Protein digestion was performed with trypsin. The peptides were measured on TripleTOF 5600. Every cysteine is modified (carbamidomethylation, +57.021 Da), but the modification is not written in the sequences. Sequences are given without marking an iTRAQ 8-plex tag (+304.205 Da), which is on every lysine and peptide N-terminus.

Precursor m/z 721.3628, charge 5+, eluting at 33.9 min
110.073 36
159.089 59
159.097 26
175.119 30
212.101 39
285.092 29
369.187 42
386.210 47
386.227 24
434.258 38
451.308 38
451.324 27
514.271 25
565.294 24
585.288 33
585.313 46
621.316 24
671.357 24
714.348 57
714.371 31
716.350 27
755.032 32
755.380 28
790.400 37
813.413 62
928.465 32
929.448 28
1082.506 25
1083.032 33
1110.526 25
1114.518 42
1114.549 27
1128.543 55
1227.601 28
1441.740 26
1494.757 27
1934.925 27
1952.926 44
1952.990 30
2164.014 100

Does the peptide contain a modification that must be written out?
No modification to report.

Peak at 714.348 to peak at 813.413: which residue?
Between the peaks lies a gap of 99.065, matching valine (V), for which the residue mass is 99.068.

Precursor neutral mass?
First m/z − 1.00728, then × 5: 3601.778 Da.

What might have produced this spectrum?
EMPQHSNIVATHTDSPNVLIWDVEAQPNR
Posterior probability: 99%

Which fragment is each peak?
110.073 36 imm(H)
159.089 59 imm(W)
159.097 26 ?
175.119 30 y1
212.101 39 PN internal
285.092 29 ?
369.187 42 y3-NH3
386.210 47 y3
386.227 24 ?
434.258 38 b1
451.308 38 ?
451.324 27 ?
514.271 25 y4
565.294 24 b2
585.288 33 ?
585.313 46 y5
621.316 24 b8^2
671.357 24 ?
714.348 57 y6
714.371 31 ?
716.350 27 ?
755.032 32 b18^3
755.380 28 ?
790.400 37 b4
813.413 62 y7
928.465 32 y8
929.448 28 ?
1082.506 25 b17^2
1083.032 33 ?
1110.526 25 b7-H2O
1114.518 42 y9
1114.549 27 ?
1128.543 55 b7
1227.601 28 y10
1441.740 26 ?
1494.757 27 b11-H2O
1934.925 27 b15-H2O
1952.926 44 b15
1952.990 30 ?
2164.014 100 b17

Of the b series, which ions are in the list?
b1, b2, b4, b7, b8, b15, b17 and b18.

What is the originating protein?
Histone-binding protein RBBP4-like N-terminal domain-containing protein (Ahy_A01g001610, A0A445EPA4), residues 207 to 235 (other genes whose proteins hold it: 1).

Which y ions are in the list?
y1, y3, y4, y5, y6, y7, y8, y9 and y10.